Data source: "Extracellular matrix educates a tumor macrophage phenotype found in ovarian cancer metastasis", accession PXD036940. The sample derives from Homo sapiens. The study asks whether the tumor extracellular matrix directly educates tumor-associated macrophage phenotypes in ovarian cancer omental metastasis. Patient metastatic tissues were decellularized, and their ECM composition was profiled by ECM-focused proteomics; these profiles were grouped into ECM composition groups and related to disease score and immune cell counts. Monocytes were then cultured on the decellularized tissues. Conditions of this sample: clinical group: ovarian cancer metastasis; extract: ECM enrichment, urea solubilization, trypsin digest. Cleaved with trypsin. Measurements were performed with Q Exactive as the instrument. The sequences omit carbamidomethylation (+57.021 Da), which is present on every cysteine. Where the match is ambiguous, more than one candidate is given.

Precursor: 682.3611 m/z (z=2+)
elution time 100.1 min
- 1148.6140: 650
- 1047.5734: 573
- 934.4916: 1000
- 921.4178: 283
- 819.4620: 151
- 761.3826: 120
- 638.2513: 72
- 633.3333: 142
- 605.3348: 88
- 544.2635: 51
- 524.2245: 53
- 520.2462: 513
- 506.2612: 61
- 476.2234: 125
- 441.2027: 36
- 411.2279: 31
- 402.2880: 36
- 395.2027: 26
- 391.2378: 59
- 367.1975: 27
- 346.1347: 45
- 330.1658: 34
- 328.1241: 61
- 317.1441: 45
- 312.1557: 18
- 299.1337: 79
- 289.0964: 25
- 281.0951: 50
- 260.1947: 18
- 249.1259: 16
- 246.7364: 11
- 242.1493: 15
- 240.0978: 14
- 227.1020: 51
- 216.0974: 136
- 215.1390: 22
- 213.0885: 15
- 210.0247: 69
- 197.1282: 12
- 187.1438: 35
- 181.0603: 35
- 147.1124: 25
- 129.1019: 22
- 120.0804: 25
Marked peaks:
147.1124 → y1
260.1947 → y2
391.2378 → y3
506.2612 → y4
605.3348 → y5
819.4620 → y7
934.4916 → y8
1047.5734 → y9
1148.6140 → y10
216.0974 → b2
317.1441 → b3
129.1019 → y1-H2O
299.1337 → b3-H2O
187.1438 → internal TI-CO
197.1282 → internal TI-H2O
215.1390 → internal TI
312.1557 → internal TID-H2O
330.1658 → internal TID
Leading candidate: SQTIDTIVDMIK, probability 0.99
PTMs: none | Calculated monoisotopic mass: 1362.7065 Da | Error: +0.9 ppm | Share of listed intensity explained: 61% | Cleavages seen: 9 of 11 | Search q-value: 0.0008 | Source protein: Collagen alpha-1(VI) chain (COL6A1, P12109) | Position in protein: 229-240 | Taxon: Homo sapiens | Precursor neutral mass: 1362.708 Da | Residues the ladder does not order: S1-Q2, T6-I7